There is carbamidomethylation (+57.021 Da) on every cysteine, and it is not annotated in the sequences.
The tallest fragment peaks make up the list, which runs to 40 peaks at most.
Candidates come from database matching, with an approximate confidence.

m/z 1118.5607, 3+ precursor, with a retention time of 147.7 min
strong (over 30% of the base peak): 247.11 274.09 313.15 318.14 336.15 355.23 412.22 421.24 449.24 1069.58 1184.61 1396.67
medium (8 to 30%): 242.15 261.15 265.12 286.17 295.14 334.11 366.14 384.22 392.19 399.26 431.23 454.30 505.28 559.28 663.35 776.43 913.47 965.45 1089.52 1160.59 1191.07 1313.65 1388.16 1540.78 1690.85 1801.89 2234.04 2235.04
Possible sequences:
1. YTAIIPTNVFGPYDNFNIEN[Deamidated]GHVLSALMNK (99%)
Mods: deamidation on N20; Elemental formula: C153H229N37O46S; Monoisotopic mass: 3352.6438 Da; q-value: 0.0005; Protein: GDP-L-fucose synthase (GFUS, A0A671VRG1); Location: 218-247; Taxon: Sparus aurata; Precursor neutral mass: 3352.660 Da; Order not shown by the fragments: Y1-T2, P6-V9, G11-D14, N15-F16, N17-I18, G21-V23, S25-A26, N29-K30
Peak assignments: y2 261.15 | y3 392.19 | y4 505.28 | y6 663.35 | y7 776.43 | y10 1069.58 | y11 1184.61 | y12 1313.65 | y14 1540.78 | y16 1801.89 | y20 2234.04 | y21++ 1191.07 | y25++ 1396.67 | b2 265.12 | b3 336.15 | b4 449.24 | y5-NH3 559.28 | y25-NH3++ 1388.16 | b2-H2O 247.11 | b3-H2O 318.14 | b4-H2O 431.23 | b11-NH3 1160.59 | a4 421.24 | TAI internal 286.17 | PTN-H2O internal 295.14 | PTN internal 313.15 | TAII internal 399.26 | PTNV internal 412.22 | y20 isotope 2235.04

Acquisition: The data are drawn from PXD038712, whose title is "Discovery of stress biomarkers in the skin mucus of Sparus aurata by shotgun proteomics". Sampled organism(s): Sparus aurata. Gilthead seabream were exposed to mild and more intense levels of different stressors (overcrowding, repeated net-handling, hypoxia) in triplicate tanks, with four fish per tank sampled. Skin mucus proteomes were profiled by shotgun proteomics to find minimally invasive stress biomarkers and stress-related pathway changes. Sample conditions: material: skin mucus; treatment: hypoxia. Protein cleavage by trypsin. MS/MS acquired on Q Exactive.